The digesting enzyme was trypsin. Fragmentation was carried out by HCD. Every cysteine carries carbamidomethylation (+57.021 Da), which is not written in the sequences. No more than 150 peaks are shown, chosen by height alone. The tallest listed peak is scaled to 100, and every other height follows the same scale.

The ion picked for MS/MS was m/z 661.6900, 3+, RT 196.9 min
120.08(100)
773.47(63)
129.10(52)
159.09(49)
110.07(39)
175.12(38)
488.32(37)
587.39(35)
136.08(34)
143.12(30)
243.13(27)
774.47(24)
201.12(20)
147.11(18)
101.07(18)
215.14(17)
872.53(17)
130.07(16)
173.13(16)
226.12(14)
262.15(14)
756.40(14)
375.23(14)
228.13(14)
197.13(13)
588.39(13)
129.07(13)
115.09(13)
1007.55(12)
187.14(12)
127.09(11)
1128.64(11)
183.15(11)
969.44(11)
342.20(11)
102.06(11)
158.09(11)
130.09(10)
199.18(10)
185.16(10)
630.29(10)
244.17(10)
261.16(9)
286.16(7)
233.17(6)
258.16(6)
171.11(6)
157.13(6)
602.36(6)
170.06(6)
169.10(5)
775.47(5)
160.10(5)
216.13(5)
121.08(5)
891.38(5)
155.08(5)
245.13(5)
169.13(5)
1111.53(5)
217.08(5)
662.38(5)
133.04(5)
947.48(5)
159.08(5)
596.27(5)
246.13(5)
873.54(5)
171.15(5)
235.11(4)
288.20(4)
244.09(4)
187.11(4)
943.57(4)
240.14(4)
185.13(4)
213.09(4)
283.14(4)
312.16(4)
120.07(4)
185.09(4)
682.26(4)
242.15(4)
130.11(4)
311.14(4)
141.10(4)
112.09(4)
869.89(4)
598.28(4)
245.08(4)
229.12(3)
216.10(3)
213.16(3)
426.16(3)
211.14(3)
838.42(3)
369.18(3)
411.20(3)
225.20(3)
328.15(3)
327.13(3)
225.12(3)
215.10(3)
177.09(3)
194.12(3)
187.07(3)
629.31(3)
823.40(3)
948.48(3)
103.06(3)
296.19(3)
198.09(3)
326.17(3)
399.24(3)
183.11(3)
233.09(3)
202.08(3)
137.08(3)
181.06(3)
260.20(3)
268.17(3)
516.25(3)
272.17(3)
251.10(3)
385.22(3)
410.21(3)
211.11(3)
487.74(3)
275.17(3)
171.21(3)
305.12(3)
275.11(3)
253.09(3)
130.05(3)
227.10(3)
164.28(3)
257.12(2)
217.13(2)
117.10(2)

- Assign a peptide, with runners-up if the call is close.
  LEVQCPQGGAAVWVLLSR (near certain)

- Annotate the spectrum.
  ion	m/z
y1	175.12
y2	262.15
y3	375.23
y4	488.32
y5	587.39
y6	773.47
y7	872.53
y8	943.57
y11	1128.64
b2	243.13
b3	342.20
b5	630.29
b9	969.44
b11	1111.53
y1-NH3	158.09
y2-NH3	245.13
b2-H2O	225.12
a2	215.14
int AAV	242.15
int GGAA	257.12
int WVL	399.24
int PQGGA	411.20
imm(Q)	101.07
imm(E)	102.06
imm(R-NH3)	112.09
imm(C(cam))	133.04
imm(W)	159.09
imm(W) isotope	160.10
y5 isotope	588.39
y6 isotope	774.47
y6 2nd isotope	775.47

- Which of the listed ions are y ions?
  y1, y2, y3, y4, y5, y6, y7, y8 and y11.

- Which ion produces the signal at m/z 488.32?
  m/z 488.32 is due to y4, that is, the last 4 residues (LLSR), charge 1+.